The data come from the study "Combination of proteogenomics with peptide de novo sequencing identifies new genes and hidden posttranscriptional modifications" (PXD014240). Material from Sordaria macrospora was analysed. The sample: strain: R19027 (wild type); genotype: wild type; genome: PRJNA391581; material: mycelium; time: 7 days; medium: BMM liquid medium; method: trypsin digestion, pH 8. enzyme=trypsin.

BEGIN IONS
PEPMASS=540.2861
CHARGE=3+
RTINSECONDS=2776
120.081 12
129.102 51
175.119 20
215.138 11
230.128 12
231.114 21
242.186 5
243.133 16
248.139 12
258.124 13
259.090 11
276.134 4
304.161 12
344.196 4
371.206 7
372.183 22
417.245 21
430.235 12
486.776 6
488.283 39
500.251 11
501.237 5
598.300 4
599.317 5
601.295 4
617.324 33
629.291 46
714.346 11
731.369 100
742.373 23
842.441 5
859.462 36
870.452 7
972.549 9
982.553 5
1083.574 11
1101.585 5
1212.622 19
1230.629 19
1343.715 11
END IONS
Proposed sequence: QFLEEIKNEAIER
Confidence in the match: almost certain, 99%
Chemical formula: C71H115N19O24
Precursor mass error: +0.1 ppm
Backbone bonds with an ion: 11 of 12
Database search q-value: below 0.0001
Stretches of unproven order: Q1-F2
Interpreted peaks:
175.119  y1
304.161  y2
417.245  y3
488.283  y4
617.324  y5
731.369  y6
859.462  y7
430.235  y7 2+
972.549  y8
486.776  y8 2+
1101.585  y9
1230.629  y10
1343.715  y11
276.134  b2
599.317  y5-H2O
714.346  y6-NH3
842.441  y7-NH3
1083.574  y9-H2O
1212.622  y10-H2O
258.124  b2-H2O
371.206  b3-H2O
500.251  b4-H2O
501.237  b4-NH3
629.291  b5-H2O
742.373  b6-H2O
248.139  a2
215.138  internal-LE-CO
242.186  internal-IK
243.133  internal-LE
259.090  internal-EE
120.081  imm(F)